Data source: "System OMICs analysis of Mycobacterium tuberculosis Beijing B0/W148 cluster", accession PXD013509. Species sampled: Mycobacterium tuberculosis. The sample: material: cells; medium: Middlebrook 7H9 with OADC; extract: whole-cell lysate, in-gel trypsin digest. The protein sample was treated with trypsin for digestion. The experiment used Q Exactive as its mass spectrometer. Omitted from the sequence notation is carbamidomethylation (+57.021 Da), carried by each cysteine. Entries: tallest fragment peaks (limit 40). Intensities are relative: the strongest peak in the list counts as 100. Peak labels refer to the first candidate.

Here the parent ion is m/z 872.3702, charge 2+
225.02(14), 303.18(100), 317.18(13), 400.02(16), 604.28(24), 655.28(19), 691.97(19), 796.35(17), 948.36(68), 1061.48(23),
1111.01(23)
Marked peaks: {"y2": 303.18, "y8": 948.36, "y4": 604.28, "y9": 1061.48, "b8": 796.35}
Sequence: ATSGDNHLGGDDWDQR (fairly high)
Elemental formula: C70H102N24O29
Intensity explained: 69%
Bond coverage: 4 of 15
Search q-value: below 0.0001
Protein: Chaperone protein DnaK (dnaK, P9WMJ9)
Species: Mycobacterium tuberculosis